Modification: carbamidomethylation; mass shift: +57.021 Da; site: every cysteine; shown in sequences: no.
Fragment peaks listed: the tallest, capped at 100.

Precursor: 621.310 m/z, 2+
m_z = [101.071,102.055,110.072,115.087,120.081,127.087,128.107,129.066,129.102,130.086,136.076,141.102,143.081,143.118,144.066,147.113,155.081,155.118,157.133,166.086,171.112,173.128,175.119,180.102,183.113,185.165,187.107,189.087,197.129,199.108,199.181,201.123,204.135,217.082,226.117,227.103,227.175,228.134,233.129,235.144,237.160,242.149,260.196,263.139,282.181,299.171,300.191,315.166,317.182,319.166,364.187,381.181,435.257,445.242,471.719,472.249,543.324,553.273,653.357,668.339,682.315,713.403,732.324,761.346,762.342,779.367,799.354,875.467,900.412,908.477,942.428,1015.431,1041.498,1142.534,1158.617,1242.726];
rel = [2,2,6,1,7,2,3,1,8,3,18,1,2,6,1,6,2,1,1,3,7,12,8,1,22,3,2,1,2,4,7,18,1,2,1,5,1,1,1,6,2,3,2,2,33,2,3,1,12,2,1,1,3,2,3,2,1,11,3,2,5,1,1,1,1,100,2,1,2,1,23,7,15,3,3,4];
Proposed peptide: VTVYPEYASGR
Match probability: 99%
Also possible: none close
Calculated mass: 1240.6088 Da
Share of listed intensity explained: 67%
Cleavages seen: 6 of 10
Protein: Collagen alpha-1(XII) chain (col12a1a, A0AB32TBL0)
Residues: 787-797
Organism: Danio rerio
Assignments: 102.055 = imm. E; 136.076 = imm. Y; 173.128 = a2+; 175.119 = y1+; 183.113 = b2-H2O+; 199.108 = internal PE-CO; 201.123 = b2+; 227.103 = internal PE; 235.144 = internal VY-CO; 263.139 = internal VY; 282.181 = b3-H2O+; 300.191 = b3+; 364.187 = internal TVY; 381.181 = y7-H2O++; 445.242 = b4-H2O+; 471.719 = y8++; 553.273 = y5+; 682.315 = y6+; 762.342 = y7-NH3+; 779.367 = y7+; 942.428 = y8+; 1041.498 = y9+

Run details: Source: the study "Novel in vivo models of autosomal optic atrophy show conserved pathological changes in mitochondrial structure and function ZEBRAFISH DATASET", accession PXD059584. The biological source of the sample is Danio rerio. Experimental condition: material: larval heads. For digestion, trypsin was used. Instrument = Q Exactive. Fragment m/z values are singly charged equivalents where a charge could be assigned, and as recorded otherwise.